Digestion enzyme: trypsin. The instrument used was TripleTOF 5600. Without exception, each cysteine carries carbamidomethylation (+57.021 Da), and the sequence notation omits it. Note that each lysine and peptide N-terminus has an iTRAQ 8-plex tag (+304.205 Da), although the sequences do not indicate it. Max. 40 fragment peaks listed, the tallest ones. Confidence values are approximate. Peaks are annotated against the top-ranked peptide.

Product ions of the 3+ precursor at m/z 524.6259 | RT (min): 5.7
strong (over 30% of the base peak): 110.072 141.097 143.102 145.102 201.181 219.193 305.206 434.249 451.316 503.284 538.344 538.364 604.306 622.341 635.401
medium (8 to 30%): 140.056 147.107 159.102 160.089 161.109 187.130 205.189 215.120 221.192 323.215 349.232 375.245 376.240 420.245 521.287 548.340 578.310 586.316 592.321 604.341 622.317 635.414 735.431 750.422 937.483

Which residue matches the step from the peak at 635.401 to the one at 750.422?
Gap: 115.021 | Match: aspartate (D) | Residue mass: 115.027

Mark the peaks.
451.316,y1 +K
538.344,y2 +S
635.401,y3 +P
750.422,y4 +D
434.249,b1 +E
521.287,b2 +S
622.341,b3 +T
735.431,b4 +I
937.483,b6 +SD
503.284,b2-H2O

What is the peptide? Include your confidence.
ESTISDPSK
ID confidence: almost certain
Other possibilities: -

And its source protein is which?
NmrA-like domain-containing protein (Ahy_A08g037518, A0A445BR63), residues 38 to 46; it is shared, with other genes numbering 1.